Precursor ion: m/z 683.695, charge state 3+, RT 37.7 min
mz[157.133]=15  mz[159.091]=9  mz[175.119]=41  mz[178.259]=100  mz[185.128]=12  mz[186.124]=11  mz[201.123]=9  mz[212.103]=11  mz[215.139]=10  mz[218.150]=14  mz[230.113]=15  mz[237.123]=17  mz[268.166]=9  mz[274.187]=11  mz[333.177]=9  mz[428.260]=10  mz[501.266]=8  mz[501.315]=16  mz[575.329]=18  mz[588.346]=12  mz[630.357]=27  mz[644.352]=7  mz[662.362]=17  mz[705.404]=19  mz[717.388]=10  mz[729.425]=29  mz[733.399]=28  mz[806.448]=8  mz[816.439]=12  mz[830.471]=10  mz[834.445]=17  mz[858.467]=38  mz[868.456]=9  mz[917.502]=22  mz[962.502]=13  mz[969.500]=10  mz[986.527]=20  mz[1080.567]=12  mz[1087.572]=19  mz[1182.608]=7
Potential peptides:
- RTGLFSATQTQEVENLVR - 99%
PTMs: none
Formula: C87H145N27O30
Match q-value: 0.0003
From protein: ATP-dependent RNA helicase DDX55 (DDX55, Q8NHQ9)
Position in protein: 197-214
Species: Homo sapiens
Precursor neutral mass: 2048.063 Da
Stretches of unproven order: R1-L4, N15-L16
Annotated peaks: 175.119: y1, 858.467: y7, 729.425: y6, 733.399: b7, 630.357: y5, 986.527: y8, 705.404: a7, 1087.572: y9, 575.329: b5, 662.362: b6, 834.445: b8, 501.315: y4, 230.113: internal TQ, 962.502: b9, 816.439: b8-H2O, 274.187: y2, 212.103: internal TQ-H2O, 428.260: b4, 969.500: y8-NH3, 806.448: a8, 644.352: b6-H2O

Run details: Origin (species): Homo sapiens. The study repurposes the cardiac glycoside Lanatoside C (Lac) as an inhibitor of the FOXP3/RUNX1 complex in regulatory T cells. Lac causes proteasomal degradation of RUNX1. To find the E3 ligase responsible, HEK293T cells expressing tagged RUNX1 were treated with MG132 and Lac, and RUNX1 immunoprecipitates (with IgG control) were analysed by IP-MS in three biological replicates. Recorded for this sample: strain: HEK293T expressing RUNX1-Clu-Myc; genotype: overexpression of RUNX1-Clu-Myc; treatment: MG132 then Lanatoside C; dose: MG132 5 µM; time: MG132 1 h, then Lanatoside C 6 h. Cleavage enzyme: trypsin. Instrument = Orbitrap Fusion Lumos; fragmentation = HCD.